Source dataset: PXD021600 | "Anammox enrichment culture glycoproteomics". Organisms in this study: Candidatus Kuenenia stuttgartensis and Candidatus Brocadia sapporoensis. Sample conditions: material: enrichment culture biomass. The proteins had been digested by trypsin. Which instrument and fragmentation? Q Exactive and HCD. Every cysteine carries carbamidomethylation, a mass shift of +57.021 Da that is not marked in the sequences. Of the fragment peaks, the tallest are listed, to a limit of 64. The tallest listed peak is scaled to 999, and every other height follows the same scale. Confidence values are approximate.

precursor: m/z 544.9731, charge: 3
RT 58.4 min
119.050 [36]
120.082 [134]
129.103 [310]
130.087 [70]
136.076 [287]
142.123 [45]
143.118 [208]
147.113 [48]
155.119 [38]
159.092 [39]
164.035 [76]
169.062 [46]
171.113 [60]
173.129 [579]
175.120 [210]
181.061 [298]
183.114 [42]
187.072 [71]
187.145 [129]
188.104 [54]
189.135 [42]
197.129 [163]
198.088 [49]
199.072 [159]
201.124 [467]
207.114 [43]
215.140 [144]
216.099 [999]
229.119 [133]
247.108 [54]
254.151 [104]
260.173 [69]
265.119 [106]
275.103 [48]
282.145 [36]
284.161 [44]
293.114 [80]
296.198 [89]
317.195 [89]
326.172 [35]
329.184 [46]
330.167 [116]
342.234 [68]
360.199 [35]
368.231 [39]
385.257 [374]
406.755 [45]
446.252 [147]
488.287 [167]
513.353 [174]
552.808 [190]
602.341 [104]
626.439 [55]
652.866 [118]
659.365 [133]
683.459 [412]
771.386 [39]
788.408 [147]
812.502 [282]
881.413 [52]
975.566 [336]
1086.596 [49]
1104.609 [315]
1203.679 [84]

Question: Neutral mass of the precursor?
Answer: The neutral mass is 1631.897 Da, from (m/z − 1.00728) × 3.

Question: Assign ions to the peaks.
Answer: y1 at 175.120, y3 at 385.257, y4 at 513.353, y5 at 626.439, y6 at 683.459, y6++ at 342.234, y7 at 812.502, y7++ at 406.755, y8 at 975.566, y8++ at 488.287, y9 at 1104.609, y9++ at 552.808, y10 at 1203.679, y10++ at 602.341, y11++ at 652.866, b2 at 216.099, b3 at 329.184, y3-NH3 at 368.231, y9-H2O at 1086.596, b2-H2O at 198.088, b2-NH3 at 199.072, a2 at 188.104, internal GL-CO at 143.118, internal EG-H2O at 169.062, internal GL at 171.113, internal TV-CO at 173.129, internal TV-H2O at 183.114, internal EG at 187.072, internal IT-CO at 187.145, internal IT-H2O at 197.129, internal TV at 201.124, internal IT at 215.140, internal VE at 229.119, internal EY-CO at 265.119, internal EY-H2O at 275.103, internal EY at 293.114, internal TVE at 330.167, imm. Y at 136.076

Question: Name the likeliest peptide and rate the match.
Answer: SQITVEYEGLKPIR
Estimated confidence: 99%

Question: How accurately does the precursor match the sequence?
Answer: Against the calculated m/z of 544.9700, the error is +5.6 ppm.